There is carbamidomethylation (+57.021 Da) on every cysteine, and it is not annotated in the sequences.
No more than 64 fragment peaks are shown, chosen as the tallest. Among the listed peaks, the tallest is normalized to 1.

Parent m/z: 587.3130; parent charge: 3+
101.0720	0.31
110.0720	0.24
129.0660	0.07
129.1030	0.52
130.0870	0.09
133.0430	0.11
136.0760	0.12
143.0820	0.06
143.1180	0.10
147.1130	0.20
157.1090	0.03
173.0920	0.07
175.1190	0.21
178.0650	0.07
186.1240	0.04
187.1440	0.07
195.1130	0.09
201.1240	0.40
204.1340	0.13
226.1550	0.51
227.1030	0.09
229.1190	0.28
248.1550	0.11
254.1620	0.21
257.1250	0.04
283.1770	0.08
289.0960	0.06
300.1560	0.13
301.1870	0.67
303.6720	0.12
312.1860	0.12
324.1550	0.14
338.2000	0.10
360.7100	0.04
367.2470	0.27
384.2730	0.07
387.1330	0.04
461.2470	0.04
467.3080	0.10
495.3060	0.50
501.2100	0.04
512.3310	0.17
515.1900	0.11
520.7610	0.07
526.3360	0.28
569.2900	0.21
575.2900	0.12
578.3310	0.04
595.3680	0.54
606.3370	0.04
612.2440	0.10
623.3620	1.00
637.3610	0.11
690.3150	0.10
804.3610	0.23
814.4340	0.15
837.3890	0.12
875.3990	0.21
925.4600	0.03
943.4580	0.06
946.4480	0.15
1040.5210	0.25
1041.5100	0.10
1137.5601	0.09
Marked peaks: Q immonium (101.0720), y1-H2O (129.1030), y1-NH3 (130.0870), C(cam) immonium (133.0430), y1 (147.1130), b3-H2O²⁺ (175.1190), y2-H2O (186.1240), int PP (195.1130), y2 (204.1340), int PK (226.1550), int PE (227.1030), b4²⁺ (248.1550), b2 (254.1620), int QQ (257.1250), y3-H2O (283.1770), int CQ (289.0960), y3 (301.1870), b5-NH3²⁺ (303.6720), b5²⁺ (312.1860), int PPE (324.1550), b6²⁺ (360.7100), b3 (367.2470), int PEC (387.1330), a4 (467.3080), b4 (495.3060), int PECQ (515.1900), y9²⁺ (520.7610), y5 (526.3360), y10²⁺ (569.2900), a5 (595.3680), b5-NH3 (606.3370), int PPECQ (612.2440), b5 (623.3620), y6-NH3 (637.3610), y7 (814.4340), y8-H2O (925.4600), y8 (943.4580), y9 (1040.5210), y10 (1137.5601)
Best match: RPIQQPPECQPKPGK
Confidence: confident, 99%
Mods: only the fixed ones | Formula: C76H126N24O22S | Intensity explained: 72% | Organism: Neurospora crassa | Observed mass: 1758.917 Da | Stretches of unproven order: R1-P2, C9-Q10, P11-K12

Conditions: The analysed material came from Neurospora crassa. Recorded for this sample: strain: FGSC 2489; genotype: wild type; medium: Vogel's salts, pre-grown on 2% sucrose; treatment: D-galacturonic acid + L-rhamnose; dose: 1 mM each; time: 2 minute. Cleavage enzyme: trypsin. Spectrometer: Q Exactive.